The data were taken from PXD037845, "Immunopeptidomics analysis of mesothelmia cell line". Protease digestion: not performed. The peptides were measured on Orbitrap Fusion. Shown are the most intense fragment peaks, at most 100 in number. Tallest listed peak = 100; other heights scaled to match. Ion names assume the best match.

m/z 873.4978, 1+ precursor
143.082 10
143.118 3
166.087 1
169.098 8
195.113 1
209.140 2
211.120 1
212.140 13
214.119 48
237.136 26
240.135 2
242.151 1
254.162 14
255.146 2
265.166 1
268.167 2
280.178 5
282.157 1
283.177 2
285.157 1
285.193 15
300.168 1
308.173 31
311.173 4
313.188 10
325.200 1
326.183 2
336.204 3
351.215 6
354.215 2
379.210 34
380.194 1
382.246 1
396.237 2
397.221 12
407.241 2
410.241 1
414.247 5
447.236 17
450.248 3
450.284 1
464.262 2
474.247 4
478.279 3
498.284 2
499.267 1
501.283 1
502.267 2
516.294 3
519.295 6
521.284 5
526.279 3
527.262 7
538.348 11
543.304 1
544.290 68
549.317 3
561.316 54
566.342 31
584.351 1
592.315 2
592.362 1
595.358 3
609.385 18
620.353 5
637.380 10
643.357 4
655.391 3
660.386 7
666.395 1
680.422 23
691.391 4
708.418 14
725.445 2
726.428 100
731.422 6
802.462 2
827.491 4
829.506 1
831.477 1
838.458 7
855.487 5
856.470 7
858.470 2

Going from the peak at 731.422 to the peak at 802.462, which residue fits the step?
That is a gap of 71.040, so it matches alanine (A) (residue mass 71.037).

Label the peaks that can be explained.
143.08: b2+, 166.09: y1+, 214.12: b3+, 242.15: int(AAV), 254.16: int(PR), 268.17: int(AVP), 285.19: a4+, 313.19: b4+, 325.20: int(PRA), 382.25: a5+, 396.24: int(PRAA), 410.24: b5+, 447.24: y4-NH3+, 464.26: y4+, 538.35: a6+, 544.29: y5-NH3+, 549.32: b6-NH3+, 561.32: y5+, 566.34: b6+, 609.39: a7+, 620.35: b7-NH3+, 637.38: b7+, 643.36: y6-NH3+, 660.39: y6+, 680.42: a8+, 691.39: b8-NH3+, 708.42: b8+, 731.42: y7+, 802.46: y8+, 855.49: prec-H2O+, 856.47: prec-NH3+

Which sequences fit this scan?
1. AAAVPRAAF 0.99

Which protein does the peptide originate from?
Endoplasmic reticulum resident protein 29 (ERP29, P30040), residues 2 to 10.